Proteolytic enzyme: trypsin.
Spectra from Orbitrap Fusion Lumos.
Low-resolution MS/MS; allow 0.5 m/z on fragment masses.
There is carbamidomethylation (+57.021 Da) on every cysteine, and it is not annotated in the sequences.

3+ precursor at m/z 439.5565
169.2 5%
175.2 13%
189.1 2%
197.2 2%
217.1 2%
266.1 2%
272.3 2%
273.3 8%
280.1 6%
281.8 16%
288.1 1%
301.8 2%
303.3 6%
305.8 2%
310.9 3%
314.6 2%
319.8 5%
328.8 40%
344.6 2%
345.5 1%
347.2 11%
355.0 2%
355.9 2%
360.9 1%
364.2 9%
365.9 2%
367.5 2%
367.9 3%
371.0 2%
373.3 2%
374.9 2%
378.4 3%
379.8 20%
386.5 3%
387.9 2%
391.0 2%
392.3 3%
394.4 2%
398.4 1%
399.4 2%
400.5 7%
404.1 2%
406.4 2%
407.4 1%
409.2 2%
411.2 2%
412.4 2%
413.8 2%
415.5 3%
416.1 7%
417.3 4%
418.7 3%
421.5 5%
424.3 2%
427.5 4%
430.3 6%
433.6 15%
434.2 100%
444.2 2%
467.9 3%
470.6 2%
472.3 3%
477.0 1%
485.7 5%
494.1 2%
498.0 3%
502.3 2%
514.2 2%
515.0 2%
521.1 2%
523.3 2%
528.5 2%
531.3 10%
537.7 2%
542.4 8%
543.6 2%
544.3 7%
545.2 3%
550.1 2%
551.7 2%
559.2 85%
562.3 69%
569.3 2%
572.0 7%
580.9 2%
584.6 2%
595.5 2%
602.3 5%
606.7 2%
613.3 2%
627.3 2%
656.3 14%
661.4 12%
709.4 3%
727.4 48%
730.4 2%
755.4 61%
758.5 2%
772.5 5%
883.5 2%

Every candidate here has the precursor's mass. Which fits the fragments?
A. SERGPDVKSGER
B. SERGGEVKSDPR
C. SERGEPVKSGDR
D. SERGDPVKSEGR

Candidate C.

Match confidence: very strong, 99%
Peaks accounted for: {"434.2": "y4", "559.2": "b5", "562.3": "y5", "755.4": "b7", "328.8": "b6 2+", "379.8": "y7 2+", "281.8": "y5 2+", "656.3": "b6", "175.2": "y1", "661.4": "y6", "347.2": "y3", "531.3": "a5", "544.3": "y5-H2O", "430.3": "b4", "485.7": "b9 2+", "758.5": "y7", "217.1": "b2", "883.5": "b8"}